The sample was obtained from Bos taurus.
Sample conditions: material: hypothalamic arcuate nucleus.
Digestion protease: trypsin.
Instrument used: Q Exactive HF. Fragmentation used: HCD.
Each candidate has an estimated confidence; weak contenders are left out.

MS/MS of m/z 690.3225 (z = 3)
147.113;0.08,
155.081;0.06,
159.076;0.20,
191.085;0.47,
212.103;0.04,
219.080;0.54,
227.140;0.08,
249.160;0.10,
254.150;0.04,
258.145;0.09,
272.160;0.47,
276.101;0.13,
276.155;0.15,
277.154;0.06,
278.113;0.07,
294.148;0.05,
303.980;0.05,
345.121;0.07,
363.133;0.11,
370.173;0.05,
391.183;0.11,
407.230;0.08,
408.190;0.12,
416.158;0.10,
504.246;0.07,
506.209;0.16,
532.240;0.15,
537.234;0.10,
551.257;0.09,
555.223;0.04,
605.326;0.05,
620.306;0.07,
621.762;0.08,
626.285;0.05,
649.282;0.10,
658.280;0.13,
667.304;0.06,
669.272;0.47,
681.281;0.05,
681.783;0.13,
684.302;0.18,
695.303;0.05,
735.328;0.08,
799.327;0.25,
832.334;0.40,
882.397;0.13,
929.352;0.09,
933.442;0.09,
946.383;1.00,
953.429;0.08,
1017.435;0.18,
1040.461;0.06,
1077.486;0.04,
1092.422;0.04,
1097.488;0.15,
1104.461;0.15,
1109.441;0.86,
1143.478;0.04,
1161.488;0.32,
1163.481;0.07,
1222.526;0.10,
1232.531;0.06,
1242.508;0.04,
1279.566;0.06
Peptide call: HGSPTAPIC[Carbamidomethyl]AGSPEFAEQGR
Probability: 60%
Neutral mass: 2067.946 Da
What each peak is:
933.442: y8
1077.486: y10
551.257: b6
Probably co-isolated: M[Oxidation]AGSAFDFENM[Oxidation]K [z=2] - y1 147.113, b2 219.080, b3 276.101, y2 294.148, b4 363.133, y3 408.190, y4 537.234, y5 684.302, y6 799.327, y8 1017.435, y9 1104.461, y10 1161.488, y11 1232.531